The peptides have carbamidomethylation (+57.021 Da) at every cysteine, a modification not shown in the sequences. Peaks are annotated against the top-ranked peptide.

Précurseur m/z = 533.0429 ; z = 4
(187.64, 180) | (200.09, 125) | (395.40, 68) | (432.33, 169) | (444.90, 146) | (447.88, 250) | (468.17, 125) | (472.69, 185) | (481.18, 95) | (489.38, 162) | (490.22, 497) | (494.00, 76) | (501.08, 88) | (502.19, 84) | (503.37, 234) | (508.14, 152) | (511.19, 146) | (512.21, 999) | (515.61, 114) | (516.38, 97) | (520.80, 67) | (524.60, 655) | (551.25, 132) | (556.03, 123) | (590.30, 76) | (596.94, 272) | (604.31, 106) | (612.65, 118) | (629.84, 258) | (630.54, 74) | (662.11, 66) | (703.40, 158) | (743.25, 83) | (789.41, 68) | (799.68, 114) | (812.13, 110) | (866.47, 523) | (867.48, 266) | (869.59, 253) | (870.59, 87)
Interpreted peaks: 187.64 -> y3++; 489.38 -> y4; 604.31 -> y5; 789.41 -> y7; 395.40 -> y7++; 444.90 -> y8++; 508.14 -> y13+++; 551.25 -> y14+++; 596.94 -> y15+++; 629.84 -> y16+++; 447.88 -> b11+++; 590.30 -> b5-H2O; 703.40 -> b6-H2O; 556.03 -> b9-H2O++; 662.11 -> b11-H2O++; 812.13 -> b14-H2O++; 869.59 -> b15-H2O++
Leading candidate: EIVHELNRHIVGQDDAKR 0.99
Chemical formula: C90H149N31O29 | Theoretical neutral mass: 2128.1137 Da | Matched intensity: 34% | Bonds covered: 9 of 17 | Precursor neutral mass: 2128.142 Da | Order not shown by the fragments: E1-I2, L6-I10, G12-Q13, A16-R18

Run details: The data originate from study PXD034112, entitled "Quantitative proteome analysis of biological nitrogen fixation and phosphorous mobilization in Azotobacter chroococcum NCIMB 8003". The sample: organism: Azotobacter chroococcum; strain: NCIMB 8003; material: cells. Digest: trypsin. MS instrument: Orbitrap Fusion | fragmentation: CID. Fragment tolerance: 0.5 m/z.